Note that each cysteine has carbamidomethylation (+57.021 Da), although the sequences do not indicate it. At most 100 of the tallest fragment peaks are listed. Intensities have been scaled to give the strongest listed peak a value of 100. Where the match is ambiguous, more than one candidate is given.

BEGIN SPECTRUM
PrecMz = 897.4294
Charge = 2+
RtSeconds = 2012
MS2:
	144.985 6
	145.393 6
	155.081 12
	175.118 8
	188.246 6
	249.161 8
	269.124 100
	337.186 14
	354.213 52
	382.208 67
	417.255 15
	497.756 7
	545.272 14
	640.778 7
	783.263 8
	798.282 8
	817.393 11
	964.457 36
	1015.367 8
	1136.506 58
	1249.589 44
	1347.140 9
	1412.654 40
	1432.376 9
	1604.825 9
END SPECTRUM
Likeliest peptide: (+26)-AGNIYIGDFGNNDNKR
Certainty: 85%
Explained intensity: 82%; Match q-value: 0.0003; Protein match: Hypothetical lipoprotein (Fjoh_4930, A5FA36); Species: Flavobacterium johnsoniae
Annotation:
175.118 → y1
417.255 → y3
817.393 → y7
964.457 → y8
1136.506 → y10
1249.589 → y11
1412.654 → y12
155.081 → b2
269.124 → b3
382.208 → b4
545.272 → b5
354.213 → a4

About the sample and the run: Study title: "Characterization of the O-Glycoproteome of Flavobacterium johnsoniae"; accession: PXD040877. The sample under study is from Flavobacterium johnsoniae UW101. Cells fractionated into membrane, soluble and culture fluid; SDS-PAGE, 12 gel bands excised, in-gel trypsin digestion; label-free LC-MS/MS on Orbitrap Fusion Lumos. Sample conditions: strain: UW101; extract: SDS-PAGE gel bands, trypsin digest. Digestion protease: trypsin. Spectrometer: Orbitrap Fusion Lumos.